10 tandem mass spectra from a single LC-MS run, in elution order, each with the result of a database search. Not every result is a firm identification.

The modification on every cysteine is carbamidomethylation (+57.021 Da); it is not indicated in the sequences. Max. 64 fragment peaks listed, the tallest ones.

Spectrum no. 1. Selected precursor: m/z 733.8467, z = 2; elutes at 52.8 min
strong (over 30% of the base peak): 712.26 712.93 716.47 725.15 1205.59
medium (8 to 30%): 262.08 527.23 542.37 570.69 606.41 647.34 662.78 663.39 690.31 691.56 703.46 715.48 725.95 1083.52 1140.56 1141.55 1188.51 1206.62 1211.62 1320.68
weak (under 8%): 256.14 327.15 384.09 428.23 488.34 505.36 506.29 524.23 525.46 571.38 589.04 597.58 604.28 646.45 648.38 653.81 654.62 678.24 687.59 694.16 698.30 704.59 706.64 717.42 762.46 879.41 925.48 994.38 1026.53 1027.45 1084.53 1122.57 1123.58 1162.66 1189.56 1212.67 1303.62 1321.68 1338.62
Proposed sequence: (+43.01)-VIAGGTYDRNDDK [probable]
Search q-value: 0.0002
Interpreted peaks: 256.14 = b2; 262.08 = y2; 327.15 = b3; 542.37 = b6; 570.69 = y10^2; 606.41 = y11^2; 647.34 = y5; 648.38 = y5 M+1; 662.78 = y12^2; 725.15 = prec-H2O^2; 762.46 = y6; 925.48 = y7; 1026.53 = y8; 1083.52 = y9; 1084.53 = y9 M+1; 1122.57 = y10-H2O; 1123.58 = y10-NH3; 1140.56 = y10; 1141.55 = y10 M+1; 1188.51 = b11-NH3; 1189.56 = b11-NH3 M+1; 1205.59 = b11; 1206.62 = b11 M+1; 1211.62 = y11; 1212.67 = y11 M+1; 1303.62 = b12-NH3; 1320.68 = b12; 1321.68 = b12 M+1

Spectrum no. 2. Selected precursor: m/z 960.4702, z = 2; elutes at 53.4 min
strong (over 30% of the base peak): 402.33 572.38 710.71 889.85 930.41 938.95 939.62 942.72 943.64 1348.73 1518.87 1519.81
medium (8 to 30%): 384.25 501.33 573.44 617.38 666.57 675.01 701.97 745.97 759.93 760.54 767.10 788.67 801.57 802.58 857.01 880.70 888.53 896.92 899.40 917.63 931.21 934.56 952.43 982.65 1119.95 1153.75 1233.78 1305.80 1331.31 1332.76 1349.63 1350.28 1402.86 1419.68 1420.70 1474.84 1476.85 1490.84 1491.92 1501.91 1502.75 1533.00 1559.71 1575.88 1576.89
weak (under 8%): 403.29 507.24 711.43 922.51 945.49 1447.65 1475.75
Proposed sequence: (+43.01)-VFTGYRSQHNDAVGPTK [favoured]
Interpreted peaks: 402.33 = y4; 403.29 = y4 M+1; 501.33 = y5; 572.38 = y6; 573.44 = y6 M+1; 617.38 = b10^2; 675.01 = b11^2; 710.71 = b12^2; 788.67 = b14^2; 801.57 = y8; 880.70 = y16-H2O^2; 889.85 = y16^2; 982.65 = b8; 1153.75 = y11; 1233.78 = b10; 1348.73 = b11; 1349.63 = b11 M+1; 1419.68 = b12; 1420.70 = b12 M+1; 1490.84 = a13; 1501.91 = b13-NH3; 1502.75 = b13-NH3 M+1; 1518.87 = b13; 1519.81 = b13 M+1; 1575.88 = b14; 1576.89 = b14 M+1

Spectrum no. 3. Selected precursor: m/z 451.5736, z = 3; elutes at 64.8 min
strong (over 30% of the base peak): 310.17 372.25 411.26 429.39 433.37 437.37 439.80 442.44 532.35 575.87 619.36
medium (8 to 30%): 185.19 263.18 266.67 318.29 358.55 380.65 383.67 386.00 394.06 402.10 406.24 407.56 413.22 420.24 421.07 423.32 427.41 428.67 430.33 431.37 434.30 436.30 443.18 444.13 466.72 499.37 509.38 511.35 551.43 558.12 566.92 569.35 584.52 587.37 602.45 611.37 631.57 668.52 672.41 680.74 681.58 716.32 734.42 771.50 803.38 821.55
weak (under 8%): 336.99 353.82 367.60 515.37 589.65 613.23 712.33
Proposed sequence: IAEVSSFSVDK(+43.01)K [probable]
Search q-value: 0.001
Interpreted peaks: 185.19 = b2; 310.17 = y5^2; 318.29 = y2; 367.60 = b7^2; 383.67 = y6^2; 411.26 = b8^2; 413.22 = b4; 427.41 = y7^2; 433.37 = y3; 434.30 = y3 M+1; 515.37 = y4-NH3; 532.35 = y4; 569.35 = b6-H2O; 587.37 = b6; 619.36 = y5; 734.42 = b7

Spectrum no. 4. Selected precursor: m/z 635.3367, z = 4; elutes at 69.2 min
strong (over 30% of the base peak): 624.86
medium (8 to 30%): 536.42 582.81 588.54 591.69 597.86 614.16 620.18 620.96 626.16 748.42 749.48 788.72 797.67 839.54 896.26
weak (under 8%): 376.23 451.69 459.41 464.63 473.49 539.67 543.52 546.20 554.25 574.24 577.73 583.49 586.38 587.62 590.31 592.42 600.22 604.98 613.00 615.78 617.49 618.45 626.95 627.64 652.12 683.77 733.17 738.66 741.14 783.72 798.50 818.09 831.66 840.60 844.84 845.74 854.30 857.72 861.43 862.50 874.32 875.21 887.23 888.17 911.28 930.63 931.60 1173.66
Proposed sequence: (+43.01)-FKRDQNIEYKPSQIIVCTGAK [favoured]; alternatively FKRDQNIEYK(+43.01)PSQIIVCTGAK [outside chance]; alternatively FK(+43.01)RDQNIEYKPSQIIVCTGAK [outside chance]
These differ only in where the modification sits.
Interpreted peaks (top candidate): 376.23 = y4; 536.42 = y5; 590.31 = b4; 597.86 = b14^3; 748.42 = y7; 749.48 = y7 M+1; 797.67 = y14^2; 839.54 = b13^2; 861.43 = y8; 862.50 = y8 M+1; 896.26 = b14^2; 1173.66 = y11

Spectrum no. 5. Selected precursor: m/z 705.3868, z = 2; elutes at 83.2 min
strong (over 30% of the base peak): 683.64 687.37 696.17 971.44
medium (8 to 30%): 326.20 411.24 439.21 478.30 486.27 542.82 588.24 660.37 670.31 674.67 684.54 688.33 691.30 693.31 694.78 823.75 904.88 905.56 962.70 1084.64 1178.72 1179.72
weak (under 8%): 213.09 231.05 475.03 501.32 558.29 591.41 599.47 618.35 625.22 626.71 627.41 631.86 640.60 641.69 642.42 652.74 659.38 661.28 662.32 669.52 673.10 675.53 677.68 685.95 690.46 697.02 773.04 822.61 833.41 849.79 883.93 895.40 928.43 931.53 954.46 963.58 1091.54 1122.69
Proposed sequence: VLLIPK(+43.01)DPNDDK [uncertain]
Interpreted peaks: 213.09 = b2; 326.20 = b3; 411.24 = a4; 439.21 = b4; 486.27 = y8^2; 542.82 = y9^2; 588.24 = y5; 599.47 = y10^2; 690.46 = b6-NH3; 696.17 = prec-H2O^2; 822.61 = b7; 954.46 = y8-NH3; 971.44 = y8; 1084.64 = y9

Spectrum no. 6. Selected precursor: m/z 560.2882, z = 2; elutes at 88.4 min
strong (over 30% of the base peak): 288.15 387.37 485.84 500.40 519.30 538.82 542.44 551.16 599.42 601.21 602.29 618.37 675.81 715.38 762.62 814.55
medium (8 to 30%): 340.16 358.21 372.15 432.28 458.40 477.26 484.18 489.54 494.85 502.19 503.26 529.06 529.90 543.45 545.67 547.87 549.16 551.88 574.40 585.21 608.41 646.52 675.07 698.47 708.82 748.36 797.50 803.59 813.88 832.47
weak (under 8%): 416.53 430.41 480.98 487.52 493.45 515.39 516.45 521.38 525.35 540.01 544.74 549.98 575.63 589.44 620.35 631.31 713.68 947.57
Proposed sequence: (+43.01)-EESLVFPQK [uncertain]
Interpreted peaks: 372.15 = y3; 484.18 = b4-H2O; 502.19 = b4; 519.30 = y4; 551.16 = prec-H2O^2; 601.21 = b5; 618.37 = y5; 748.36 = b6; 947.57 = y8

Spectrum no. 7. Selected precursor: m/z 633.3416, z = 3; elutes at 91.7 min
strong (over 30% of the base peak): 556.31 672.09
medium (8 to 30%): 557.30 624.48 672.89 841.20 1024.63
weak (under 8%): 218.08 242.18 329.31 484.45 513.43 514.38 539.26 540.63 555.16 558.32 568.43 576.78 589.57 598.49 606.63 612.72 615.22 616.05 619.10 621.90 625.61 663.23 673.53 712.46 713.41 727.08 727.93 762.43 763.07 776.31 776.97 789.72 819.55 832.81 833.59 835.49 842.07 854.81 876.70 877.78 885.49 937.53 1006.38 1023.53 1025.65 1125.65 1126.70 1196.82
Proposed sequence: (+43.01)-GRIADLREVVDANVEAK [outside chance]
Interpreted peaks: 218.08 = y2; 539.26 = b5-NH3; 556.31 = b5; 557.30 = b5 M+1; 615.22 = y11^2; 672.09 = y12^2; 727.08 = b13^2; 841.20 = b15^2; 876.70 = b16^2; 937.53 = b8-NH3

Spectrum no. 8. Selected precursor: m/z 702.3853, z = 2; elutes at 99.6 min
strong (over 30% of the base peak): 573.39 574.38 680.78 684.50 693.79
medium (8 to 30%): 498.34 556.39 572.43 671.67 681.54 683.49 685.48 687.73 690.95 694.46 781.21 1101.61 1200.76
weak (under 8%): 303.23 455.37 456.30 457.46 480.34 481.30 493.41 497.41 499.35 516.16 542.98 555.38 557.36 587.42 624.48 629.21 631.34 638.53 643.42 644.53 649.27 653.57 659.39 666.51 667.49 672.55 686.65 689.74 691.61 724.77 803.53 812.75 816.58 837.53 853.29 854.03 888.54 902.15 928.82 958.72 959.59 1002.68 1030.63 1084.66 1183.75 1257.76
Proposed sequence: (+43.01)-VFEERAIAAAVGK [probable]
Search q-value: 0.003
Interpreted peaks: 303.23 = y3; 493.41 = y10^2; 498.34 = y6-H2O; 683.49 = y8-NH3; 693.79 = prec-H2O^2; 888.54 = b7; 959.59 = b8; 1030.63 = b9; 1084.66 = b10-NH3; 1101.61 = b10; 1183.75 = b11-NH3; 1200.76 = b11; 1257.76 = b12

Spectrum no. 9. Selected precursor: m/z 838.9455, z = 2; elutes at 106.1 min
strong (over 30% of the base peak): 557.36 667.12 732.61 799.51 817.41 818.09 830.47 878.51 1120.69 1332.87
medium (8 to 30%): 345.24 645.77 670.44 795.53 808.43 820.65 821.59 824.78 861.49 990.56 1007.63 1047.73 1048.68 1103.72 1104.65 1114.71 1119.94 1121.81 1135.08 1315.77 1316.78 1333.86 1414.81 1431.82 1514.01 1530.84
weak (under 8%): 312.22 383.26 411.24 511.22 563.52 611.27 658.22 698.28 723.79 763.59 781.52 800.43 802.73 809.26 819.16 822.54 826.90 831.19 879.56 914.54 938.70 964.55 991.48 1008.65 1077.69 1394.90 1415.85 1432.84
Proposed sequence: (+43.01)-RTYVSIDEIPDVVK [uncertain]
Interpreted peaks: 345.24 = y3; 557.36 = y5; 563.52 = b4; 667.12 = b11^2; 670.44 = y6; 763.59 = b6; 781.52 = y7-H2O; 799.51 = y7; 800.43 = y7 M+1; 861.49 = b7-NH3; 878.51 = b7; 879.56 = b7 M+1; 914.54 = y8; 990.56 = b8-NH3; 991.48 = b8-NH3 M+1; 1007.63 = b8; 1008.65 = b8 M+1; 1103.72 = b9-NH3; 1104.65 = b9-NH3 M+1; 1114.71 = y10; 1120.69 = b9; 1121.81 = b9 M+1; 1315.77 = b11-NH3; 1316.78 = b11-NH3 M+1; 1332.87 = b11; 1333.86 = b11 M+1; 1414.81 = b12-NH3; 1415.85 = b12-NH3 M+1; 1431.82 = b12; 1432.84 = b12 M+1; 1530.84 = b13

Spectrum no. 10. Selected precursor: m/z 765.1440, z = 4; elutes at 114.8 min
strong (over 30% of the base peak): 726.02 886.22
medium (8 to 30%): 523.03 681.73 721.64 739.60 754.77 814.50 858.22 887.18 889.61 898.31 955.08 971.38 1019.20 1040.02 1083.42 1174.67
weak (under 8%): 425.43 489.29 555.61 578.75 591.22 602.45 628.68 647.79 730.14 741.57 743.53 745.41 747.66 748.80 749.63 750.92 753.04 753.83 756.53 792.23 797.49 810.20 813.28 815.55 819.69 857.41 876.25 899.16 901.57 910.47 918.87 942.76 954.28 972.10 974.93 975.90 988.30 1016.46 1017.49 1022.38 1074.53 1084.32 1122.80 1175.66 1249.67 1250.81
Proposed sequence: (+43.01)-DARTLTISDTGIGMTKDELEQHLGTIAK [favoured]
Interpreted peaks: 489.29 = y5; 602.45 = y6; 681.73 = y19^3; 739.60 = y7; 797.49 = b7-NH3; 814.50 = b7; 815.55 = b7 M+1; 886.22 = y16^2; 901.57 = b8; 910.47 = b17^2; 942.76 = y17^2; 971.38 = y18^2 or b27^3; 1016.46 = b9; 1122.80 = y21^2; 1174.67 = b11; 1175.66 = b11 M+1

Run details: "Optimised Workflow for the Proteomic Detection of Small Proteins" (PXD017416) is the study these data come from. Sample origin: Bacillus subtilis subsp. subtilis str. 168. Recorded for this sample: strain: 168 trp+; material: cells; extract: Lys-C digest; method: LTQ Orbitrap Elite, CID. How were the ions fragmented? By CID. MS2 resolution: low (0.5 m/z tolerance).